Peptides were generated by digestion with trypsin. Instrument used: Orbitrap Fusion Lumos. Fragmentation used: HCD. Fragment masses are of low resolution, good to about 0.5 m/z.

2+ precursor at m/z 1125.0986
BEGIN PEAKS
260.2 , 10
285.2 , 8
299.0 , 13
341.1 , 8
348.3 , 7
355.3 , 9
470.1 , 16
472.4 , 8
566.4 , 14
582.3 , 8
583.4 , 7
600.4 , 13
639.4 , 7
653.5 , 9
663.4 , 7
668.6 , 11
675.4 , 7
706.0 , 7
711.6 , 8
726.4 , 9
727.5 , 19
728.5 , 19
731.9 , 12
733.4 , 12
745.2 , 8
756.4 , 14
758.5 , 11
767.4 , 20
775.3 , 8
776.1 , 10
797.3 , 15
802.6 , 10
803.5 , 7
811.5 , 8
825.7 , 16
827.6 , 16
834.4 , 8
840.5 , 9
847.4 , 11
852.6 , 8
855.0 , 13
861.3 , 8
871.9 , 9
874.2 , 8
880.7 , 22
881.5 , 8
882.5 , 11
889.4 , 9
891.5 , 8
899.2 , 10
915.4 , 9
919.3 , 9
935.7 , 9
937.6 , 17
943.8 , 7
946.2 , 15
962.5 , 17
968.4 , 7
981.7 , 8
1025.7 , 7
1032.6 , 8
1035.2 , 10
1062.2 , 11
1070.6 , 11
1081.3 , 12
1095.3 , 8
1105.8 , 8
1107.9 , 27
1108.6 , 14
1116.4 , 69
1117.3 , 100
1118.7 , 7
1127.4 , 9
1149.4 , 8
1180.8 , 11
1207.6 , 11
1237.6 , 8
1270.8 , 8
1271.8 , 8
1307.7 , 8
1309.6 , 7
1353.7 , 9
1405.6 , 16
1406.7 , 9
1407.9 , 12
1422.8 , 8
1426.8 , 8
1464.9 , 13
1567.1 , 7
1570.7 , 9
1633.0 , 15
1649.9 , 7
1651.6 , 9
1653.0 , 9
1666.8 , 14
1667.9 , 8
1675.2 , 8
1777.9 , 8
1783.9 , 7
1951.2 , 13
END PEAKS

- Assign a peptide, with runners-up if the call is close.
  QAVGNLTTGHAEQDAGVQLVLK
Estimated confidence: 0.99

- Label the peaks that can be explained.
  {"260.2": "y2", "472.4": "y4", "600.4": "y5", "756.4": "y7", "827.6": "y8", "1070.6": "y10", "1270.8": "y12", "1407.9": "y13", "1464.9": "y14", "1666.8": "y16", "1951.2": "y19", "1025.7": "y20(2+)", "299.0": "b3", "470.1": "b5", "1307.7": "b13", "1422.8": "b14", "776.1": "b16(2+)", "1777.9": "b18", "946.2": "b19(2+)", "341.1": "y3-H2O", "582.3": "y5-H2O", "566.4": "b6-NH3", "767.4": "b8-H2O", "962.5": "b10-NH3", "1032.6": "b11-H2O", "1405.6": "b14-NH3", "1116.4": "precursor-H2O(2+)", "1271.8": "y12+i", "1406.7": "b14-NH3+i", "1667.9": "y16+i"}